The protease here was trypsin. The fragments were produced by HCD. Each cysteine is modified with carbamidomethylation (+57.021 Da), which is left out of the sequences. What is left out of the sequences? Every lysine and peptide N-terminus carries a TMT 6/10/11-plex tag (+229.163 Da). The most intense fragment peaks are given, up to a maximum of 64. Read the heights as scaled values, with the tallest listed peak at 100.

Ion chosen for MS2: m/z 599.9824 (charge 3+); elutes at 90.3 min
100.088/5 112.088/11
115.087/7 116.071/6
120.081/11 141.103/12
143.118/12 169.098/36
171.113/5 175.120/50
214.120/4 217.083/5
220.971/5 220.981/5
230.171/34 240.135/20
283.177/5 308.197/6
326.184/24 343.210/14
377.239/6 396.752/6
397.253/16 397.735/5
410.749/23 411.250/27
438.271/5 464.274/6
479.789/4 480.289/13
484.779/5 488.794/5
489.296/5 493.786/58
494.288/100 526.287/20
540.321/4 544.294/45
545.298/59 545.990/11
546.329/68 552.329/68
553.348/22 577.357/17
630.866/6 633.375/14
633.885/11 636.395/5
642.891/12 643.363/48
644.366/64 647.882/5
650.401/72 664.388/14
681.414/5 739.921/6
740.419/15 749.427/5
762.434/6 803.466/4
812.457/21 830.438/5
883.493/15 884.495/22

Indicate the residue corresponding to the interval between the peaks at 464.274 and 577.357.
The distance between the peaks is 113.083, which fits the residue mass of leucine or isoleucine (L/I), 113.084.

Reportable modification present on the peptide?
Yes. Modification list: oxidation on M6 and phosphorylation on T7.

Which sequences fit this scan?
FSLSRM(+15.99)T(+79.97)PPLPAR, near certain

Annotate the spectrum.
175.120 y1, 343.210 y3, 553.348 y5, 650.401 y6, 377.239 b1, 464.274 b2, 577.357 b3, 664.388 b4, 410.749 b5(2+), 326.184 y3-NH3, 633.375 y6-NH3, 803.466 b5-NH3, 636.395 a4, 308.197 int PPL, 112.088 R-NH3 immonium, 120.081 F immonium, 230.171 whole tag

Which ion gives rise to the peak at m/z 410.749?
Peak at m/z 410.749, assigned b5(2+): the first 5 residues (FSLSR), charge 2+.